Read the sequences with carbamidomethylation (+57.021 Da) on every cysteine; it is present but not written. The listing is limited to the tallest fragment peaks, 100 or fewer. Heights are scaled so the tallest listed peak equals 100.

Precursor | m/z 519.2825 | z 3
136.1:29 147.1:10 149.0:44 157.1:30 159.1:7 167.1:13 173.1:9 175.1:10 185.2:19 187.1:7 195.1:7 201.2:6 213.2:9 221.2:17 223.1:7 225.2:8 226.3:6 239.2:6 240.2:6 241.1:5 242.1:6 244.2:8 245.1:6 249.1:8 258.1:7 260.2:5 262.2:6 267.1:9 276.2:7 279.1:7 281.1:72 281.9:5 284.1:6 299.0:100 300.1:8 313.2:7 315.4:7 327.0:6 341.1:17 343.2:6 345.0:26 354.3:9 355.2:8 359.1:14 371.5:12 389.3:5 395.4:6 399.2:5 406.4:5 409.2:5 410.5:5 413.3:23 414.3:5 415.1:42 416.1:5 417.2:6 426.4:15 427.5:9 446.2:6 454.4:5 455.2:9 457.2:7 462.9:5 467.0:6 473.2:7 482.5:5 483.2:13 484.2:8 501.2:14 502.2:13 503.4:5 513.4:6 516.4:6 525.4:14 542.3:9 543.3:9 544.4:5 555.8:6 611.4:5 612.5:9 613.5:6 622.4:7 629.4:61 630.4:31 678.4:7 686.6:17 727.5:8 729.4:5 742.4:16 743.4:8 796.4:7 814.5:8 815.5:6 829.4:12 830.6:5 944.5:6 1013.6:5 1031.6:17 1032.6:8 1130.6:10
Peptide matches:
1. ALKLVSDSLSEHEK: 99%
Modified residues: none | Elemental formula: C67H114N18O24 | Calculated monoisotopic mass: 1554.8253 Da | Explained intensity: 37% | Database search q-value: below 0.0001 | Protein: Zinc finger RNA-binding protein (Zfr, O88532) | Neutral mass: 1554.826 Da | Residues the ladder does not order: A1-L2
Annotation: y1 (147.1) | y2 (276.2) | y3 (413.3) | y4 (542.3) | y5 (629.4) | y6 (742.4) | y7 (829.4) | y7++ (415.1) | y8 (944.5) | y9 (1031.6) | y9++ (516.4) | y10 (1130.6) | y11++ (622.4) | y12++ (686.6) | b2 (185.2) | b3 (313.2) | b4 (426.4) | b5 (525.4) | b6 (612.5) | b7 (727.5) | b8 (814.5) | y2-H2O (258.1) | y9-H2O (1013.6) | b2-H2O (167.1) | a2 or b3++ (157.1) | y3 iso1 (414.3) | y5 iso1 (630.4) | y6 iso1 (743.4) | y7 iso1 (830.6) | y9 iso1 (1032.6)

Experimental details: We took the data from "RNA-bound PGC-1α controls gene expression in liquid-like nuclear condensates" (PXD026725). The sample comes from Mus musculus. Protease used: trypsin. Fragment tolerance: 0.5 m/z.